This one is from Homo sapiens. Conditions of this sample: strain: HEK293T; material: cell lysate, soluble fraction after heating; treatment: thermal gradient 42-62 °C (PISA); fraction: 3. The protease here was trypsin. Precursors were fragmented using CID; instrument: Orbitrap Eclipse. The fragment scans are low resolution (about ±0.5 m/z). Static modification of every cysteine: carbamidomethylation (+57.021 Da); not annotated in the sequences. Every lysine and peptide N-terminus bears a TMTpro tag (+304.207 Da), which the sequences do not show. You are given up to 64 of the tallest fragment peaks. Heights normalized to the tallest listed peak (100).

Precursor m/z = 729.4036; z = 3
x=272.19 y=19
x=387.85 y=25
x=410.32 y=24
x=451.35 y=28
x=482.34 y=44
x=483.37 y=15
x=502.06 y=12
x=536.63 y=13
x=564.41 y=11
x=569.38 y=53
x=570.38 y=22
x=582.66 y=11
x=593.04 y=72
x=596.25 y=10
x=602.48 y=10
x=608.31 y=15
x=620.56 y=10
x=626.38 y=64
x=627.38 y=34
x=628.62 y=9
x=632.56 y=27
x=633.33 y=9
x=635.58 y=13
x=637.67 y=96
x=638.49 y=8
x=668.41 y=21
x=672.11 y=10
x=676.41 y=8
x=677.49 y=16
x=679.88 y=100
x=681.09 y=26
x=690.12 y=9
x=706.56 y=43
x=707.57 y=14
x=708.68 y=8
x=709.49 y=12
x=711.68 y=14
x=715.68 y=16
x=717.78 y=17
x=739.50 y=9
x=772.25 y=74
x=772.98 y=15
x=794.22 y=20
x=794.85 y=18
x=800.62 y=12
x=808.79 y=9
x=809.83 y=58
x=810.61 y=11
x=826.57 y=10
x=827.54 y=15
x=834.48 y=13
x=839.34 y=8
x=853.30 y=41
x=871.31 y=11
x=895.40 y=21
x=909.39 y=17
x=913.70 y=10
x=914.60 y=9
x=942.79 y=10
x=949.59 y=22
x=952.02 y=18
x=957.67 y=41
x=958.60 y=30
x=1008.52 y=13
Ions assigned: 272.19 is y2 +PR | 482.34 is y4 +PL | 569.38 is y5 +S | 626.38 is y6 +G | 739.50 is y7 +L | 826.57 is y8 +S | 593.04 is y12++ | 827.54 is y17++ | 834.48 is b5 | 637.67 is b10++ | 809.83 is b14++ | 853.30 is b15++ +S | 800.62 is b14-H2O++ | 483.37 is y4 M+1 | 570.38 is y5 M+1 | 627.38 is y6 M+1
Top candidate: DLVDSPASLASSLGSPLPR, firm
Mods: only the fixed ones
Precursor mass error: -1.2 ppm
Explained intensity: 39%
Source protein: Transducin-like enhancer protein 2 (TLE2, Q04725)
Protein positions: 267-285
Organism: Homo sapiens
Measured neutral mass: 2185.189 Da